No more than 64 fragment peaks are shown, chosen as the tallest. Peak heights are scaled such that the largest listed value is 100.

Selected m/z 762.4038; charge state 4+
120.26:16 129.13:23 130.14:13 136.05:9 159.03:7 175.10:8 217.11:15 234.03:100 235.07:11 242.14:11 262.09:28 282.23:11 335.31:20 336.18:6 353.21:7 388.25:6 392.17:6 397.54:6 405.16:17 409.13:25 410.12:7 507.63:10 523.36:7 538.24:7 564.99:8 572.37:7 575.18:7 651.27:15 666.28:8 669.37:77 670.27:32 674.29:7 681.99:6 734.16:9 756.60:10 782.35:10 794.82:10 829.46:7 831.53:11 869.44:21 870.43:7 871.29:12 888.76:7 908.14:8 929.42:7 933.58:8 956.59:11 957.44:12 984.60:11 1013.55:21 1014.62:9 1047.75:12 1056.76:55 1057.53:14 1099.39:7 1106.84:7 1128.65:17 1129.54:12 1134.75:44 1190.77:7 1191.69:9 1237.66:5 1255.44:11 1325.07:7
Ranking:
1) NFFEQLGVPTHLSDYGLDGSSIPALLKK [99%]
PTMs: none
Theoretical neutral mass: 3045.5811 Da
Share of listed intensity explained: 62%
Precursor neutral mass: 3045.586 Da
Residues whose order the peaks leave open: N1-F2, G7-V8, P9-T10, H11-L17, A24-L25, L26-K28
Peaks accounted for: 136.05 imm. Y, 234.03 a2, 262.09 b2, 335.31 y6²⁺, 388.25 y3, 409.13 b3, 410.12 b3 iso1, 538.24 b4, 564.99 y11²⁺, 572.37 y5, 666.28 b5, 669.37 y6, 670.27 y6 iso1, 782.35 y7, 869.44 y8, 870.43 y8 iso1, 929.42 y26³⁺, 956.59 y9, 957.44 y18²⁺, 1013.55 y10, 1014.62 y10 iso1, 1047.75 y20-H2O²⁺, 1056.76 y20²⁺, 1128.65 y11, 1129.54 y11 iso1, 1134.75 y22²⁺, 1255.44 y24²⁺

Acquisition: Peptides were produced with trypsin as the protease. Acquisition: HCD on Orbitrap Fusion. Fragments were measured at unit resolution, so match them within 0.5 m/z.